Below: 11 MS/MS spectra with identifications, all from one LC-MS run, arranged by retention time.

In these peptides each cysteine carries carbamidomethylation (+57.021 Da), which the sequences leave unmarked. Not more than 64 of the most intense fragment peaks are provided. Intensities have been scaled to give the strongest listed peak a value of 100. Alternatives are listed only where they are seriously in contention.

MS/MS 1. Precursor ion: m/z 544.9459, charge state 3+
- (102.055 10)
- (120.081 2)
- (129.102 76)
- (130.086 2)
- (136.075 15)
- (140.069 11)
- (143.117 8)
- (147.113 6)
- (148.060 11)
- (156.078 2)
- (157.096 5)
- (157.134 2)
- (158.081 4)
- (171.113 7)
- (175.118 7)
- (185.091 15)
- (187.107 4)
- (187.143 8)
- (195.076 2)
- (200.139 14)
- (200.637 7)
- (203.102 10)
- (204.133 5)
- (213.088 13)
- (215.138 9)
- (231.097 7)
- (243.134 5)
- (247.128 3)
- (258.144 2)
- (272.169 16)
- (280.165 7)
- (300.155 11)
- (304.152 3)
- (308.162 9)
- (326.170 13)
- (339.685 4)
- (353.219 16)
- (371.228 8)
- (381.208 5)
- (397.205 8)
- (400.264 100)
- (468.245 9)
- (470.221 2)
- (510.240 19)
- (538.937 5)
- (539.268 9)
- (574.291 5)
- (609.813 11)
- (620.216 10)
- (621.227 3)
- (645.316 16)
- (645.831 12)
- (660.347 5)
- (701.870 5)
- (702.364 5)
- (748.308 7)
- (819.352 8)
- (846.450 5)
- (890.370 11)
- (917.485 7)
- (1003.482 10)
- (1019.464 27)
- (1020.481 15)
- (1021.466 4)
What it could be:
- ETLAAKPDEYDPRK, probability 99%
Error: +0.2 ppm | Cleavages seen: 8 of 13 | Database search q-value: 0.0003 | Source protein: Probable fructose-bisphosphate aldolase (fbaA, P13243) | Taxon: Bacillus subtilis
Ions assigned:
mz,ion
102.055,a1+
129.102,y1-H2O+
130.086,y1-NH3+
136.075,immonium Y
147.113,y1+
187.143,int. TL-CO
200.139,int. AK
200.637,y3++
203.102,a2+
213.088,b2-H2O+
215.138,int. TL
231.097,b2+
326.170,b3-H2O+
339.685,y5++
397.205,b4-H2O+
400.264,y3+
468.245,b5-H2O+
470.221,int. KPDE
510.240,y8++
538.937,p-H2O+++
539.268,p-NH3+++
574.291,y9++
609.813,y10++
620.216,int. PDEYD
645.316,y11++
660.347,y5-H2O+
701.870,y12++
1019.464,y8+

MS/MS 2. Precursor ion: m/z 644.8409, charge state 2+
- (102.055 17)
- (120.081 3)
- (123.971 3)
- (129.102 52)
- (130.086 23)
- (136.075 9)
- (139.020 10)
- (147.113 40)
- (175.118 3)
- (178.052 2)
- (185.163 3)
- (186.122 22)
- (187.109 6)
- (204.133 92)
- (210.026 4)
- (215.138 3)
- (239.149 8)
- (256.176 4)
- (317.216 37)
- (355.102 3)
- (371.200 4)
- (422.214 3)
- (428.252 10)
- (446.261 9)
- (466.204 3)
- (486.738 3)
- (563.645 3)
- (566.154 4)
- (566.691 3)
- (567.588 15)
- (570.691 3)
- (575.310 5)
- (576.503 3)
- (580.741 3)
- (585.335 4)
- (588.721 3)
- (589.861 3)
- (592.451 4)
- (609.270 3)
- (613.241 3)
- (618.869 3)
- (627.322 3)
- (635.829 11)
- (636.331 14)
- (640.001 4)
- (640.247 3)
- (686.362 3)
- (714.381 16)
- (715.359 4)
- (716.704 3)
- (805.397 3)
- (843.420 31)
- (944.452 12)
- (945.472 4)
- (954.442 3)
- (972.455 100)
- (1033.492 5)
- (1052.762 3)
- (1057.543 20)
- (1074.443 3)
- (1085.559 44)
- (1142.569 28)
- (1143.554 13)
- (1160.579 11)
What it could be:
- VRDLTEEELGK, probability 99%
Error: +0.2 ppm | Cleavages seen: 9 of 10 | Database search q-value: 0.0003 | Source protein: Small ribosomal subunit protein uS13 (rpsM, P20282) | Taxon: Bacillus subtilis
Ions assigned:
mz,ion
102.055,immonium E
129.102,y1-H2O+
130.086,y1-NH3+
147.113,y1+
186.122,y2-H2O+
187.109,y2-NH3+
204.133,y2+
215.138,int. LT
239.149,b2-NH3+
256.176,b2+
317.216,y3+
371.200,b3+
422.214,b7++
428.252,y4-H2O+
446.261,y4+
486.738,b8++
575.310,y5+
585.335,b5+
635.829,p-H2O++
636.331,p-NH3++
714.381,b6+
805.397,y7+
843.420,b7+
954.442,b8-H2O+
972.455,b8+
1033.492,y9+
1085.559,b9+
1142.569,b10+

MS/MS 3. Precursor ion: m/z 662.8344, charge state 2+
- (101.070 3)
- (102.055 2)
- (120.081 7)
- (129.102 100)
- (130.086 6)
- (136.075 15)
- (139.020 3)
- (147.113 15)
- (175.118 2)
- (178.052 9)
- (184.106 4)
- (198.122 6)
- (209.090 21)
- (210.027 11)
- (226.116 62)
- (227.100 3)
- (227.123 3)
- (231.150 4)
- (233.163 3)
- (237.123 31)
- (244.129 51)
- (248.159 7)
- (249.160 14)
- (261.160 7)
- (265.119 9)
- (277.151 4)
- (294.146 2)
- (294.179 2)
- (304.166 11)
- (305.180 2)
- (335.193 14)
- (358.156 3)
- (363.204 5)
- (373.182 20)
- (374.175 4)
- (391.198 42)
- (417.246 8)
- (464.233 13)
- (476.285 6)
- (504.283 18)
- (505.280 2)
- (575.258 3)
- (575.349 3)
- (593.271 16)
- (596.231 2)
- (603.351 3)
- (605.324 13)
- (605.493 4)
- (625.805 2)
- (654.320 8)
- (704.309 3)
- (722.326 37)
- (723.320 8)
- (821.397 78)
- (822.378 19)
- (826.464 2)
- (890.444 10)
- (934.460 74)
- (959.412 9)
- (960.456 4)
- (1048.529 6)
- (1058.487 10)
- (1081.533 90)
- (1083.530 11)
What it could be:
- DKFIVEEESTK, probability 99%
Error: -1.2 ppm | Cleavages seen: 10 of 10 | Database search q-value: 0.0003 | Source protein: Phosphoenolpyruvate carboxykinase (ATP) (pckA, P54418) | Taxon: Bacillus subtilis
Ions assigned:
mz,ion
102.055,immonium E
120.081,immonium F
129.102,y1-H2O+
130.086,y1-NH3+
147.113,y1+
226.116,b2-H2O+
227.100,b2-NH3+
233.163,int. FI-CO
244.129,b2+
248.159,y2+
261.160,int. FI
335.193,y3+
363.204,a3+
373.182,b3-H2O+
374.175,b3-NH3+
391.198,b3+
464.233,y4+
476.285,a4+
504.283,b4+
575.258,y5-H2O+
593.271,y5+
603.351,b5+
605.324,y10++
654.320,p-NH3++
704.309,y6-H2O+
722.326,y6+
821.397,y7+
934.460,y8+
1081.533,y9+

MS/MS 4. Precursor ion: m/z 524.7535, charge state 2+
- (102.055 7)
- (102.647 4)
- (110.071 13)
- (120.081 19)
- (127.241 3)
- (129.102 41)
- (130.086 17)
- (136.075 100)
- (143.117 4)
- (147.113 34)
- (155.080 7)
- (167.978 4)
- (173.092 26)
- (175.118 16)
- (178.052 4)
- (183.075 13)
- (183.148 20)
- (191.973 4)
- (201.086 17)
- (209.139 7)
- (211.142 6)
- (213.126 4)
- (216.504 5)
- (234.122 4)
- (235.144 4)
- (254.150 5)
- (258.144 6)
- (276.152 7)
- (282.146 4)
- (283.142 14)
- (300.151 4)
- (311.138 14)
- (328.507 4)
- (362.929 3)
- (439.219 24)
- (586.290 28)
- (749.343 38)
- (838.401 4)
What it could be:
- EAVYFYEK, probability 99%
Error: +1.1 ppm | Cleavages seen: 6 of 7 | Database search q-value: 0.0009 | Source protein: Response regulator aspartate phosphatase B (rapB, P70962) | Taxon: Bacillus subtilis
Ions assigned:
mz,ion
102.055,a1+
120.081,immonium F
129.102,y1-H2O+
130.086,y1-NH3+
136.075,immonium Y
147.113,y1+
173.092,a2+
183.075,b2-H2O+
201.086,b2+
258.144,y2-H2O+
276.152,y2+
282.146,b3-H2O+
283.142,int. YF-CO
300.151,b3+
311.138,int. YF
439.219,y3+
586.290,y4+
749.343,y5+

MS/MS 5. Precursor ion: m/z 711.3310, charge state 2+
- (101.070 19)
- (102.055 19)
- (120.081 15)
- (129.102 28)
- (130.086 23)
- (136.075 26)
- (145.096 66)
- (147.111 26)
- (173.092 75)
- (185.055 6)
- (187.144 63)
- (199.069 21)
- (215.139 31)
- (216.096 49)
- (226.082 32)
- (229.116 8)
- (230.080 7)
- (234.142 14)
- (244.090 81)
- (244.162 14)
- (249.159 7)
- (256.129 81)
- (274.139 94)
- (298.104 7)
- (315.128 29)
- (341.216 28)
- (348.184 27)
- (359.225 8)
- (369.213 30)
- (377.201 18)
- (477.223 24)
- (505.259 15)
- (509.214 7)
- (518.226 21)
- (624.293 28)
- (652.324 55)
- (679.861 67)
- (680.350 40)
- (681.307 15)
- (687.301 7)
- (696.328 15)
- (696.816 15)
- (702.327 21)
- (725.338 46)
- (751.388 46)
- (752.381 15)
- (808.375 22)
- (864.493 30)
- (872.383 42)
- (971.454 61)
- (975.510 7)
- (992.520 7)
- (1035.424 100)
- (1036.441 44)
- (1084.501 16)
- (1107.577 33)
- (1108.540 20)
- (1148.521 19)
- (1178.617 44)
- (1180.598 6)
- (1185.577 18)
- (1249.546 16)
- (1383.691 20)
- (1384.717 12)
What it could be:
- TATIYM(ox)TFENSK, probability 90%
Error: -4.9 ppm | Cleavages seen: 10 of 11 | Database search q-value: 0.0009 | Source protein: Spore coat protein GerQ (gerQ, P39620) | Taxon: Bacillus subtilis
Ions assigned:
mz,ion
102.055,immonium E
120.081,immonium F
129.102,y1-H2O+
130.086,y1-NH3+
136.075,immonium Y
145.096,a2+
147.111,y1+
173.092,b2+
234.142,y2+
256.129,b3-H2O+
274.139,b3+
348.184,y3+
369.213,b4-H2O+
477.223,y4+
509.214,y8-H2O++
518.226,y8++
624.293,y5+
702.327,p-H2O++
725.338,y6+
808.375,y7-CH4SO+
872.383,y7+
1035.424,y8+
1148.521,y9+
1249.546,y10+
Apparently also in the isolation window: NEADQLVFQTEK (2+, m/z 711.35): b2+ 244.090, b3+ 315.128, y3+ 377.201, y4+ 505.259, y5+ 652.324, y6+ 751.388

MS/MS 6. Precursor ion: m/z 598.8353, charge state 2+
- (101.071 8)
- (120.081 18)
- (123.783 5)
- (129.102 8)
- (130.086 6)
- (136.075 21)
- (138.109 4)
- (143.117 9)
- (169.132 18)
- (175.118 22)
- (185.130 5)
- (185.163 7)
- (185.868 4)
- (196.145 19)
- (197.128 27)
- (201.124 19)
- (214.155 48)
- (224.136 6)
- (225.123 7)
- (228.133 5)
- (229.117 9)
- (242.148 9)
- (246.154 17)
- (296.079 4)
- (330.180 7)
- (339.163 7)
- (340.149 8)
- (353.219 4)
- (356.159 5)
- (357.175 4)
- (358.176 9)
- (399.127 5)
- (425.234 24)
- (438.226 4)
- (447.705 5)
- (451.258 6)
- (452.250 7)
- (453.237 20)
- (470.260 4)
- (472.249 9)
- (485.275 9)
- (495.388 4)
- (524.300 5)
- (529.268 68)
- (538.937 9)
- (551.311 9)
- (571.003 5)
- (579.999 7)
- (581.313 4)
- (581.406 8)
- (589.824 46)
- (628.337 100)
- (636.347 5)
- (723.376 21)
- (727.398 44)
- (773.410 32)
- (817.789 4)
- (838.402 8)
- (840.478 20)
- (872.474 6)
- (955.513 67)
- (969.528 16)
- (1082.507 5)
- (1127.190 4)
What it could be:
- QIDLVVGPEAR, probability 99%
Error: -0.0 ppm | Cleavages seen: 8 of 10 | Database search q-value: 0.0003 | Source protein: Adenine phosphoribosyltransferase (apt, O34443) | Taxon: Bacillus subtilis
Ions assigned:
mz,ion
101.071,a1+
175.118,y1+
201.124,int. ID-CO
214.155,a2+
224.136,b2-H2O+
225.123,b2-NH3+
229.117,int. ID
242.148,b2+
246.154,y2+
339.163,b3-H2O+
340.149,b3-NH3+
353.219,int. VVGP
357.175,b3+
452.250,b4-H2O+
453.237,b4-NH3+
470.260,b4+
472.249,y4+
529.268,y5+
551.311,b5-H2O+
589.824,p-H2O++
628.337,y6+
727.398,y7+
840.478,y8+
955.513,y9+

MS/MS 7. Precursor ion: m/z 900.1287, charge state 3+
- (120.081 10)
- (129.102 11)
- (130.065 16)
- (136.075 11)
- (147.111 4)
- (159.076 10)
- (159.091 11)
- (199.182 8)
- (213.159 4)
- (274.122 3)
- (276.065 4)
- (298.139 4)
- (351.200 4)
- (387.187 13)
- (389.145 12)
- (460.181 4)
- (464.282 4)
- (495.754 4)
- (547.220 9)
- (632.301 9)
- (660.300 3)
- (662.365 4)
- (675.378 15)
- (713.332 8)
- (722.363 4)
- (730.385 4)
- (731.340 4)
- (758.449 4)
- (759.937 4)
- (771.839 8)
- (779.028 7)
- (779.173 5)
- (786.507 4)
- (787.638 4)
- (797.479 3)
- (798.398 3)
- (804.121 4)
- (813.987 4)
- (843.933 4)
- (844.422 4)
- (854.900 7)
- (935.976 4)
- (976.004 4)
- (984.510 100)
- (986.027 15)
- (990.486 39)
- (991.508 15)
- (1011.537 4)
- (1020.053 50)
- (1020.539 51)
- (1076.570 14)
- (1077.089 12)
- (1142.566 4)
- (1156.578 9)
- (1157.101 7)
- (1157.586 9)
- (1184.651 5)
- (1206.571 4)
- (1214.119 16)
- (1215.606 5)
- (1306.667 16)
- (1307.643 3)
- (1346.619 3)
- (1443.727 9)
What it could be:
- TGIDCLAPALGSVHGPYKGEPNLGFK, probability 99%
Error: +2.1 ppm | Cleavages seen: 15 of 25 | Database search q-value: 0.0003 | Source protein: Probable fructose-bisphosphate aldolase (fbaA, P13243) | Taxon: Bacillus subtilis
Ions assigned:
mz,ion
120.081,immonium F
129.102,y1-H2O+
136.075,immonium Y
147.111,y1+
159.076,b2+
274.122,int. CL
276.065,int. DC
351.200,y3+
387.187,b4+
389.145,int. IDC
460.181,int. DCLA
464.282,y4+
547.220,b5+
632.301,a6+
660.300,b6+
675.378,y6+
713.332,b7-H2O+
722.363,y13++
731.340,b7+
843.933,y16++
844.422,y8-NH3+
935.976,y18++
976.004,y19-NH3++
984.510,y19++
1011.537,y20-NH3++
1020.053,y20++
1076.570,y21++
1156.578,b12+
1157.586,b12+ iso1
1214.119,y23++
1306.667,y12+
1443.727,y13+

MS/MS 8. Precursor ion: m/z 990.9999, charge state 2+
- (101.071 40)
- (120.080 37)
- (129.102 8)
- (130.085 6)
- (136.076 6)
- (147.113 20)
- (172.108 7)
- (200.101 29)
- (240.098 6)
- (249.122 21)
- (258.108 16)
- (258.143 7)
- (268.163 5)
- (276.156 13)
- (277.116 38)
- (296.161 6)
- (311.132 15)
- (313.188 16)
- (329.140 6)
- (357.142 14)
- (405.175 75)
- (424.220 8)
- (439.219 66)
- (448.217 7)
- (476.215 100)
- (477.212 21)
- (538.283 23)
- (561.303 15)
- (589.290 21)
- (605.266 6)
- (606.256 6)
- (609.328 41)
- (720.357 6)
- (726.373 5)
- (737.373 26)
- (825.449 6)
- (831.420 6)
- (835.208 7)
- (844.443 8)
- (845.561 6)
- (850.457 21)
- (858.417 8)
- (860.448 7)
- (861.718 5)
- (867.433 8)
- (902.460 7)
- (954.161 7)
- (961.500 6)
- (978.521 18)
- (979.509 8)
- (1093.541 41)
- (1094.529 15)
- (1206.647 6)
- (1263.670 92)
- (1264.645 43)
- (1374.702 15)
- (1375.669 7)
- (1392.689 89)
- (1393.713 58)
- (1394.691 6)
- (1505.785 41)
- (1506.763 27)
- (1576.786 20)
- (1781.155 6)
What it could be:
- FEQAIEGLDQLQAVYEK, probability 99%
Error: +0.6 ppm | Cleavages seen: 15 of 16 | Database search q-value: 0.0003 | Source protein: Fructosamine deglycase FrlB (frlB, O32157) | Taxon: Bacillus subtilis
Ions assigned:
mz,ion
101.071,immonium Q
120.080,immonium F
129.102,y1-H2O+
130.085,y1-NH3+
136.076,immonium Y
147.113,y1+
172.108,int. QA-CO
200.101,int. QA
240.098,int. EQ-H2O
249.122,a2+
258.108,int. EQ
258.143,y2-H2O+
276.156,y2+
277.116,b2+
313.188,int. QAI
405.175,b3+
439.219,y3+
448.217,a4+
476.215,b4+
538.283,y4+
561.303,a5+
589.290,b5+
609.328,y5+
720.357,y6-NH3+
737.373,y6+
844.443,y15-NH3++
850.457,y7+
961.500,y8-NH3+
978.521,y8+
1093.541,y9+
1206.647,y10+
1263.670,y11+
1374.702,y12-H2O+
1375.669,y12-NH3+
1392.689,y12+
1505.785,y13+

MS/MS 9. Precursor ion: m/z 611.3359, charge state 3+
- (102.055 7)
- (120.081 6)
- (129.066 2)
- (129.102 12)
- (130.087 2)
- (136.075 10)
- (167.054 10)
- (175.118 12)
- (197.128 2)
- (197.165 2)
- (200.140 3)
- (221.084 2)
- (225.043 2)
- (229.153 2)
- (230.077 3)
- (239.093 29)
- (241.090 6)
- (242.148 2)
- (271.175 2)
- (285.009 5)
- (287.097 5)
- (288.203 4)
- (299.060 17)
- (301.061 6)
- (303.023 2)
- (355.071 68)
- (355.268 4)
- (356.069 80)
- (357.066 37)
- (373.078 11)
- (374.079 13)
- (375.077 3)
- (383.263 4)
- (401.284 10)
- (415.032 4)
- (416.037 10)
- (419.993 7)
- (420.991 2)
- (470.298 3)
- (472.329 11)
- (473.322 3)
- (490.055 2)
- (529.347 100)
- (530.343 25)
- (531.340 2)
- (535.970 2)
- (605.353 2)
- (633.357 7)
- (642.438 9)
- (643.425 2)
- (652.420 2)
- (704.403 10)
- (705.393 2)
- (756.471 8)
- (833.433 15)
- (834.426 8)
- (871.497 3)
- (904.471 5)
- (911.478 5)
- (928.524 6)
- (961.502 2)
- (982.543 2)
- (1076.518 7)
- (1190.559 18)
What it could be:
- KLLDYAEAGDNIGALLR, probability 99%
Error: +1.0 ppm | Cleavages seen: 14 of 16 | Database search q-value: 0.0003 | Source protein: Elongation factor Tu (tuf, P33166) | Taxon: Bacillus subtilis
Ions assigned:
mz,ion
102.055,immonium E
136.075,immonium Y
175.118,y1+
242.148,int. IGA
271.175,y2-NH3+
287.097,int. GDN
288.203,y2+
355.268,b3+
401.284,y3+
470.298,b4+
472.329,y4+
529.347,y5+
633.357,b5+
642.438,y6+
704.403,b6+
756.471,y7+
833.433,b7+
871.497,y8+
904.471,b8+
911.478,y9-NH3+
928.524,y9+
961.502,b9+
982.543,y10-NH3+
1076.518,b10+
1190.559,b11+

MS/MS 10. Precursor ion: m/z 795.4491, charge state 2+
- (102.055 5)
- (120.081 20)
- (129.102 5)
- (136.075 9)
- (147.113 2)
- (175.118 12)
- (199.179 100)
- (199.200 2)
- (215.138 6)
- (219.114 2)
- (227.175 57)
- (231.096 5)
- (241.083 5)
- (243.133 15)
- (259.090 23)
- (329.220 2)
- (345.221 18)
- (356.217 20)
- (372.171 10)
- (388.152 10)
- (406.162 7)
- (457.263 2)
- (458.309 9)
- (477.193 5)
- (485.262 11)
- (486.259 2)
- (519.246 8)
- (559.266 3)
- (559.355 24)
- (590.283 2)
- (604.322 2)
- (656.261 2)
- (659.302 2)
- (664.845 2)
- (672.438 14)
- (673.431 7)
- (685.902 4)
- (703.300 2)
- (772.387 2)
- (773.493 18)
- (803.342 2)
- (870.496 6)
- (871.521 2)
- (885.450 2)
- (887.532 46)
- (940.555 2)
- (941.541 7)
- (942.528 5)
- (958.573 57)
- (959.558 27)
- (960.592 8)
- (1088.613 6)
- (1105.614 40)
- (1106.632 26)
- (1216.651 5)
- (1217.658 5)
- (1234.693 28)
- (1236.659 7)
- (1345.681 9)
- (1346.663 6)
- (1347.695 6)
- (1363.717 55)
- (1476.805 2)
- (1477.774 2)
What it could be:
- IIEEFANTLTLGLR, probability 99%
Error: +0.7 ppm | Cleavages seen: 12 of 13 | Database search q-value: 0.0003 | Source protein: ATP synthase subunit a (atpB, P37813) | Taxon: Bacillus subtilis
Ions assigned:
mz,ion
102.055,immonium E
120.081,immonium F
175.118,y1+
199.179,a2+
215.138,int. TL
219.114,int. FA
227.175,b2+
231.096,int. EE-CO
241.083,int. EE-H2O
243.133,int. IE
259.090,int. EE
345.221,y3+
356.217,b3+
388.152,int. EEF-H2O
406.162,int. EEF
457.263,a4+
458.309,y4+
477.193,int. EEFA
485.262,b4+
519.246,int. IEEF
559.355,y5+
672.438,y6+
773.493,y7+
870.496,y8-NH3+
887.532,y8+
940.555,y9-H2O+
941.541,y9-NH3+
958.573,y9+
1088.613,y10-NH3+
1216.651,y11-H2O+
1217.658,y11-NH3+
1234.693,y11+
1363.717,y12+
1476.805,y13+

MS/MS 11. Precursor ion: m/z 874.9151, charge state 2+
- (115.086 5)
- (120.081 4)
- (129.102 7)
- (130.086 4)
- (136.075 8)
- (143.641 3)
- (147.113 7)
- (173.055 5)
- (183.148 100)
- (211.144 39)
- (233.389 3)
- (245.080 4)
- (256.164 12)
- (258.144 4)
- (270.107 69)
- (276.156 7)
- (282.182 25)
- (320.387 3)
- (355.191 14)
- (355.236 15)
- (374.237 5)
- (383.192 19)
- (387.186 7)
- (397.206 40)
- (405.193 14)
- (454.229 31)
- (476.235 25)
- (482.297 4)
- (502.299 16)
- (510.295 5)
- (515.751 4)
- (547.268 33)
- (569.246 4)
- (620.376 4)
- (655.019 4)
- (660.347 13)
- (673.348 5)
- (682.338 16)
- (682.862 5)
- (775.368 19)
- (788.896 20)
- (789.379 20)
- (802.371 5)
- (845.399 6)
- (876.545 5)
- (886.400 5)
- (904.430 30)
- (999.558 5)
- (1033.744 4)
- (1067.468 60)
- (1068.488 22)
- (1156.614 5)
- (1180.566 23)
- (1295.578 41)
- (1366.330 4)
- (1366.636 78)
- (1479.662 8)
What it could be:
- GDPIADLYEDIAAEEK, probability 99%
Error: +0.2 ppm | Cleavages seen: 14 of 15 | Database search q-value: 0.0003 | Source protein: Protein CotJC (cotJC, Q45538) | Taxon: Bacillus subtilis
Ions assigned:
mz,ion
129.102,y1-H2O+
130.086,y1-NH3+
136.075,immonium Y
147.113,y1+
173.055,b2+
183.148,int. PI-CO
211.144,int. PI
256.164,int. IAA
258.144,y2-H2O+
270.107,b3+
276.156,y2+
282.182,int. PIA
383.192,b4+
387.186,y3-H2O+
397.206,int. DPIA
405.193,y3+
454.229,b5+
476.235,y4+
547.268,y5+
569.246,b6+
660.347,y6+
673.348,int. PIADLY
682.338,b7+
775.368,y7+
788.896,y14++
845.399,b8+
886.400,y8-H2O+
904.430,y8+
1067.468,y9+
1180.566,y10+
1295.578,y11+
1366.636,y12+

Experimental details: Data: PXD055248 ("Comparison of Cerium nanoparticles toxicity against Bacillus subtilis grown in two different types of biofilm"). Organism of origin: Bacillus subtilis. Conditions of this sample: strain: NCIB3610. The sample was digested using trypsin. Which instrument? Q Exactive.